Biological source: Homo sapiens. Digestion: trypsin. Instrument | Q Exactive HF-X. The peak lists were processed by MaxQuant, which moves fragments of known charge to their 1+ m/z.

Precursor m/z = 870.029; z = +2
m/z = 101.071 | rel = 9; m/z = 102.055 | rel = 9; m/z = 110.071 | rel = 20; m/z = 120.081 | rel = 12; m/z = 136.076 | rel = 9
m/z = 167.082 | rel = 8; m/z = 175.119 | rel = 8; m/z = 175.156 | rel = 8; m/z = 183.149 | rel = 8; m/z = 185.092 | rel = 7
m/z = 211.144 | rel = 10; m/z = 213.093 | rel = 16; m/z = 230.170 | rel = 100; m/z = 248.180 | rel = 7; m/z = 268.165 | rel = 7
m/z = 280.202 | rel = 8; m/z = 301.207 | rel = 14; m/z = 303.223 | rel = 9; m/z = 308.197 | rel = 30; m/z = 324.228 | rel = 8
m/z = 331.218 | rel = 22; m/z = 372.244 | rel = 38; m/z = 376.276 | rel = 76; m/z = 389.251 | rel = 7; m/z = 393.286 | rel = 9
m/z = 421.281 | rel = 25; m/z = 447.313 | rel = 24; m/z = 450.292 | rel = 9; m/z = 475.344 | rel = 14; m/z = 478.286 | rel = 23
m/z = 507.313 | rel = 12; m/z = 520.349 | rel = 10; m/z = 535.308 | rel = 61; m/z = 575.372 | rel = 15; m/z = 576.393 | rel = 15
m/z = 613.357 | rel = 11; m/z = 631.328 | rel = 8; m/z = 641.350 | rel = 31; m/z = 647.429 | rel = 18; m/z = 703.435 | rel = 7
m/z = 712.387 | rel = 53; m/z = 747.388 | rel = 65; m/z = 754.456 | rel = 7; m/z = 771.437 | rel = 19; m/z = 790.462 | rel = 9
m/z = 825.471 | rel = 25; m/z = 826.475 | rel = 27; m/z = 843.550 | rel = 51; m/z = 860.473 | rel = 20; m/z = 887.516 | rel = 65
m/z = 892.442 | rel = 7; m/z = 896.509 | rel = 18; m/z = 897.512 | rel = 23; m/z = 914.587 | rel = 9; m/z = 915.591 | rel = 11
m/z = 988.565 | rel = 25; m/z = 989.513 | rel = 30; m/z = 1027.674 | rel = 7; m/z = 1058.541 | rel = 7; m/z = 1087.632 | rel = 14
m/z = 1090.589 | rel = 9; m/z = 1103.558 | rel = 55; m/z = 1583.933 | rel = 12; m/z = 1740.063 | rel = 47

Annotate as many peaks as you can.
230.170 (intact tag), 376.276 (y1+), 712.387 (b4+), 843.550 (y6+), 641.350 (b3+), 825.471 (b5+), 478.286 (b2+), 331.218 (b1+), 896.509 (b6+), 647.429 (y4+), 576.393 (y3+), 475.344 (y2+), 120.081 (imm. F), 613.357 (a3+), 136.076 (imm. Y), 450.292 (a2+), 303.223 (a1+), 914.587 (y7+), 1027.674 (y8+), 268.165 (int. APV)

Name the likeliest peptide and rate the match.
[TMT6plex]-TFYALAPVATVK[TMT6plex]
Conf.: confident

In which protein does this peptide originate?
Gastric triacylglycerol lipase (LIPF, P07098), residues 194 to 205.

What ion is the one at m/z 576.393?
m/z 576.393, ion y3+, the last 3 residues (TVK), charge 1+.

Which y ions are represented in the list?
y1, y2, y3, y4, y6, y7 and y8.